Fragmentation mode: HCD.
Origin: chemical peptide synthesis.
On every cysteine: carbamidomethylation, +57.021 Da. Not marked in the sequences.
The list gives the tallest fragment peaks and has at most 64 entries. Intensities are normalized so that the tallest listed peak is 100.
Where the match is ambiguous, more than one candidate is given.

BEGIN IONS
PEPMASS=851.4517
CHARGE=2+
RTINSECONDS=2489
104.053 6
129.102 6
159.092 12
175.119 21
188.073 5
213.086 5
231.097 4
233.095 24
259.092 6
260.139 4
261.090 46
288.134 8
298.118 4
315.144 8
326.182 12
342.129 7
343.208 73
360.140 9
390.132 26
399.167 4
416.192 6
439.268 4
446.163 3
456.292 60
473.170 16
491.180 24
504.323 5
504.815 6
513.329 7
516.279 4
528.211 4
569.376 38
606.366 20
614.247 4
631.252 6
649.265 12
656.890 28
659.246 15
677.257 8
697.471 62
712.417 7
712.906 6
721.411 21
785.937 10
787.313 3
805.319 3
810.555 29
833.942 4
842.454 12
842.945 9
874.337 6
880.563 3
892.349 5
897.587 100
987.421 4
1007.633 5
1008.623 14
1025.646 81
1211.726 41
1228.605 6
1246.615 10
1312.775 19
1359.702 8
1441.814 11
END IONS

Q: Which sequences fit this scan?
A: MEETWQSIKILPAR, probability 99%

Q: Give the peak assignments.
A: Imm-M 104.05; Imm-W 159.09; y1 175.12; internal ET-18 213.09; internal ET 231.10; a2 233.10; internal EE 259.09; internal TW-28 260.14; b2 261.09; internal TW 288.13; internal WQ 315.14; y3-17 326.18; internal EET-18 342.13; y3 343.21; internal EET 360.14; b3 390.13; internal TWQ 416.19; y4-17 439.27; y4 456.29; b4-18 473.17; b4 491.18; y9-18^2 504.32; y9-17^2 504.82; y9^2 513.33; y5 569.38; y10^2 606.37; a5 649.27; y11^2 656.89; b5-18 659.25; b5 677.26; y6 697.47; y12^2 721.41; y13^2 785.94; b6-18 787.31; b6 805.32; y7 810.56; precursor-18^2 842.45; precursor-17^2 842.95; b7-18 874.34; y8-17 880.56; b7 892.35; y8 897.59; b8-18 987.42; y9-18 1007.63; y9-17 1008.62; y9 1025.65; y10 1211.73; b10-18 1228.61; b10 1246.62; y11 1312.78; b11 1359.70; y12 1441.81

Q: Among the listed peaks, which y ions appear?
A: y1, y3, y4, y5, y6, y7, y8, y9, y10, y11, y12 and y13.

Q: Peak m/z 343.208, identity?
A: m/z 343.208 corresponds to y3, i.e. the last 3 residues (PAR), charge 1+.

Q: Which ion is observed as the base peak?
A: That peak, m/z 897.587, is y8: the last 8 residues (SIKILPAR), charge 1+.

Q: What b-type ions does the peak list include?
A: b2, b3, b4, b5, b6, b7, b10 and b11.